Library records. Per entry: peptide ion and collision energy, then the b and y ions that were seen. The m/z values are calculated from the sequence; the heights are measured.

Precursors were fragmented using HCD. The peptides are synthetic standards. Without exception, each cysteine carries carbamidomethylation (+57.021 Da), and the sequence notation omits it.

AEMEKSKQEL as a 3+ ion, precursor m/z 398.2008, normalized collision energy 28
132.102,22(y(1))  201.087,51(b(2))
261.145,4(y(2))  366.716,12(y(6)^2+)
389.203,10(y(3))  496.758,100(y(8)^2+)
517.298,10(y(4))  531.250,4(b(9)^2+)
561.279,50(y(9)^2+)  604.330,34(y(5))
732.425,48(y(6))  804.392,3(b(7))
861.468,32(y(7))  992.508,2(y(8))

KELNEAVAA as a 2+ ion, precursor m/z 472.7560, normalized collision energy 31
161.092,92(y(2))  258.145,6(b(2))
307.661,12(b(5)^2+)  343.179,9(b(6)^2+)
371.229,5(b(3))  485.272,8(b(4))
614.314,58(b(5))  685.352,100(b(6))
784.420,64(b(7))  855.457,6(b(8))

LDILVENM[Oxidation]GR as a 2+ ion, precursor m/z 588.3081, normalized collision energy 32
175.119,4(y(1))  229.118,62(b(2))
232.140,6(y(2))  342.202,76(b(3))
361.169,3(y(6)^2+)  379.176,4(y(3))
417.711,2(y(7)^2+)  455.286,11(b(4))
474.253,1(y(8)^2+)  493.219,21(y(4))
554.355,1(b(5))  622.261,69(y(5))
721.330,100(y(6))  834.414,62(y(7))
947.498,13(y(8))  1062.525,7(y(9))

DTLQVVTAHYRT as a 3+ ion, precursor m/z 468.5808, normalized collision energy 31
217.082,48(b(2))  276.167,8(y(2))
288.648,22(y(4)^2+)  324.167,13(y(5)^2+)
330.166,4(b(3))  374.690,44(y(6)^2+)
424.225,38(y(7)^2+)  439.230,30(y(3))
458.225,3(b(4))  473.759,45(y(8)^2+)
537.788,14(y(9)^2+)  576.289,40(y(4))
594.330,10(y(10)^2+)  647.326,49(y(5))
748.374,100(y(6))  847.442,77(y(7))
946.510,42(y(8))  1074.569,2(y(9))

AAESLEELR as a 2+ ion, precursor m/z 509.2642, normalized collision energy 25
143.081,100(b(2))  175.119,14(y(1))
272.124,29(b(3))  288.203,26(y(2))
330.190,9(y(5)^2+)  359.156,14(b(4))
373.706,3(y(6)^2+)  417.246,37(y(3))
438.227,18(y(7)^2+)  472.240,6(b(5))
473.746,9(y(8)^2+)  546.288,74(y(4))
601.283,2(b(6))  659.372,33(y(5))
746.404,83(y(6))  875.447,55(y(7))
946.484,5(y(8))

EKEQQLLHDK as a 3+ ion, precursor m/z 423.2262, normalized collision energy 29
147.113,15(y(1))  200.103,12(y(3)^2+)
256.645,10(y(4)^2+)  258.145,3(b(2))
262.140,46(y(2))  313.187,6(y(5)^2+)
322.156,2(b(5)^2+)  387.187,5(b(3))
399.199,100(y(3))  441.246,2(y(7)^2+)
505.767,5(y(8)^2+)  512.283,90(y(4))
561.283,9(b(9)^2+)  569.814,9(y(9)^2+)
643.305,6(b(5))  753.425,6(y(6))
756.389,2(b(6))

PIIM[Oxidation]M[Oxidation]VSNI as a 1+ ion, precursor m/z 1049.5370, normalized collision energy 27
211.144,10(b(2))  246.145,1(y(2))
324.228,15(b(3))  333.177,3(y(3))
432.245,3(y(4))  471.264,51(b(4))
579.281,7(y(5))  618.299,58(b(5))
717.367,100(b(6))  726.316,22(y(6))
804.399,36(b(7))  839.400,11(y(7))
918.442,41(b(8))

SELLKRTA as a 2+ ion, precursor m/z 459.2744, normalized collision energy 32
191.103,2(y(2))  217.082,92(b(2))
294.695,9(y(5)^2+)  330.166,25(b(3))
347.204,20(y(3))  351.237,43(y(6)^2+)
364.227,3(b(6)^2+)  415.758,14(y(7)^2+)
475.299,75(y(4))  588.383,100(y(5))
701.467,96(y(6))  830.509,5(y(7))

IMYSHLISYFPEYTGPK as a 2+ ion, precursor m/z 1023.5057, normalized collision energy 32
147.113,4(y(1))  244.166,19(y(2))
245.132,20(b(2))  301.187,34(y(3))
402.235,32(y(4))  408.195,6(b(3))
495.227,4(b(4))  565.298,28(y(5))
632.286,50(b(5))  694.341,3(y(6))
745.370,73(b(6))  776.396,20(y(13)^2+)
791.393,94(y(7))  819.912,8(y(14)^2+)
858.454,27(b(7))  873.416,2(b(14)^2+)
901.443,8(y(15)^2+)  938.462,44(y(8))
945.486,10(b(8))  966.964,6(y(16)^2+)
1101.525,29(y(9))  1108.550,9(b(9))
1188.557,100(y(10))  1255.618,12(b(10))
1301.641,95(y(11))  1414.725,45(y(12))
1481.713,3(b(12))  1551.784,11(y(13))
1638.816,6(y(14))

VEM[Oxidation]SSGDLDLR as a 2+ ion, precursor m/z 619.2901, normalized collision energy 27
175.119,12(y(1))  229.118,74(b(2))
288.203,90(y(2))  376.154,31(b(3))
403.230,21(y(3))  431.717,2(y(8)^2+)
463.186,7(b(4))  505.235,85(y(9)^2+)
516.314,24(y(4))  550.218,4(b(5))
569.756,27(y(10)^2+)  607.239,2(b(6))
631.341,13(y(5))  688.362,61(y(6))
722.266,8(b(7))  775.394,57(y(7))
835.350,2(b(8))  862.427,100(y(8))
950.377,3(b(9))  1009.462,59(y(9))
1138.505,5(y(10))

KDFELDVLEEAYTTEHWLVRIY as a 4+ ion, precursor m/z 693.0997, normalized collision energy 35
182.081,13(y(1))  244.129,10(b(2))
295.165,6(y(2))  374.679,3(b(6)^2+)
391.198,5(b(3))  424.213,3(b(7)^2+)
451.266,33(y(3))  480.755,2(b(8)^2+)
493.782,26(y(7)^2+)  520.240,15(b(4))
545.277,3(b(9)^2+)  550.335,29(y(4))
558.303,5(y(8)^2+)  608.827,23(y(9)^2+)
633.324,21(b(5))  659.351,56(y(10)^2+)
663.419,38(y(5))  740.883,60(y(11)^2+)
748.351,78(b(6))  776.401,50(y(12)^2+)
840.923,47(y(13)^2+)  847.420,100(b(7))
849.498,46(y(6))  905.444,47(y(14)^2+)
960.504,27(b(8))  961.986,11(y(15)^2+)
986.557,27(y(7))  1089.546,11(b(9))
1115.600,11(y(8))  1216.647,12(y(9))
1218.589,4(b(10))  1317.695,6(y(10))